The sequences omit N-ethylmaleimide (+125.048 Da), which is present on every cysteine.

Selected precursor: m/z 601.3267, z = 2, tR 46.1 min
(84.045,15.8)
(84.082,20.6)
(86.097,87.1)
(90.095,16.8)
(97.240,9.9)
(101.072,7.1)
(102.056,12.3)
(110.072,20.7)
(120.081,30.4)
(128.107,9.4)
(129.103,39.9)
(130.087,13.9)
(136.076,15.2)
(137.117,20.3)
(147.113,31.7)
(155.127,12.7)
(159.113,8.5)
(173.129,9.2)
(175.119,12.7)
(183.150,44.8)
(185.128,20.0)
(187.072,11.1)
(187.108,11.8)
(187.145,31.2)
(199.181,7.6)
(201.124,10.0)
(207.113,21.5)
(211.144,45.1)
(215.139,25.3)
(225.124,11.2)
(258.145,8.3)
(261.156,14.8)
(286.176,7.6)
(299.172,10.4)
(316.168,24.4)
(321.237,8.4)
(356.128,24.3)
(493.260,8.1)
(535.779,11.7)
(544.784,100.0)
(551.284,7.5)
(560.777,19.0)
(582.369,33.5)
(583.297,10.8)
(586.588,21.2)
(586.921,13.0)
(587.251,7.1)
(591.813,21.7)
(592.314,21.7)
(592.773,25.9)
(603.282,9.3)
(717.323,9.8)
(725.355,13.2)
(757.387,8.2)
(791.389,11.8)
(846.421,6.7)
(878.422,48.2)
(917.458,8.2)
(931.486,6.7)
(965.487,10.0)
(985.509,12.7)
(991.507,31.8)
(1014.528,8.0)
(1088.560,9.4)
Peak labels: y1 +K = 147.113; y2 +N = 261.156; y7 = 791.389; y8 +S = 878.422; y9 +L = 991.507; y10 +P = 1088.560; y10(2+) = 544.784; b2 +LP = 211.144; y1-18 = 129.103; y1-17 = 130.087; y10-18(2+) = 535.779; a2 = 183.150; immonium Q-17 = 84.045; immonium K-17 = 84.082; immonium L/I = 86.097; immonium Q = 101.072
Best candidate: LPLSSDTQVNK
Conf.: high, 99%
Alternatives: none
PTMs: none | Formula: C51H88N14O19 | Monoisotopic mass: 1200.6350 Da | Bonds covered: 6 of 10 | Protein match: CCR4-NOT transcription complex subunit 3 (Not3, Q7K126) | Observed mass: 1200.639 Da

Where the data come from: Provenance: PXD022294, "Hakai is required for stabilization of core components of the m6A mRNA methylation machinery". In terms of species, the sample is from Drosophila melanogaster. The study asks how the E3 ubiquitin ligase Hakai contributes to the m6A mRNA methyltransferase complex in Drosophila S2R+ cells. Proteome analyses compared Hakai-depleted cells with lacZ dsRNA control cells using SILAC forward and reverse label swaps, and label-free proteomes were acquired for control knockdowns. Sample conditions: strain: S2R+; material: cells; silac mix: Hakai knockdown (heavy) vs lacZ control knockdown (light), forward. The protease here was trypsin. MS/MS on Q Exactive Plus, fragmentation by HCD.